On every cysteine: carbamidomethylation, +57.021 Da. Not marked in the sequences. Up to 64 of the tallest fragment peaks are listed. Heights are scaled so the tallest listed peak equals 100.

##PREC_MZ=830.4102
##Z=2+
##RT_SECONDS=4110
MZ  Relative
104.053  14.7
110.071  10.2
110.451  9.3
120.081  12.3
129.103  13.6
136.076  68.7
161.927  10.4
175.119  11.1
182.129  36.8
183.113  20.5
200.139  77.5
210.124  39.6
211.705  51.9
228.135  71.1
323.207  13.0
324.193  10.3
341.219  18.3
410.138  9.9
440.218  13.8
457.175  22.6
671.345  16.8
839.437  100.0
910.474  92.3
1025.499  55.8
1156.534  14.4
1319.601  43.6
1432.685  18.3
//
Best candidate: QVIYMDAPAPENGVR (99%)
Mods: none
Intensity explained: 77%
Backbone bonds with an ion: 8 of 14
Taxon: Homo sapiens
Measured neutral mass: 1658.806 Da
Interpreted peaks: y1 = 175.119, y6 = 671.345, y8 = 839.437, y9 = 910.474, y10 = 1025.499, y11 = 1156.534, y12 = 1319.601, y13 = 1432.685, b2 = 228.135, b3 = 341.219, b2-H2O = 210.124, b3-H2O = 323.207, b3-NH3 = 324.193, a2 = 200.139, int. YMD = 410.138, M immonium = 104.053, Y immonium = 136.076

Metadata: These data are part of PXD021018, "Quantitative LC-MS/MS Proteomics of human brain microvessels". The biological material was derived from Homo sapiens. Sample conditions: material: brain microvessels; extract: tryptic peptides (FASP). Proteins were digested with trypsin. Run on Q Exactive HF, fragmented with HCD.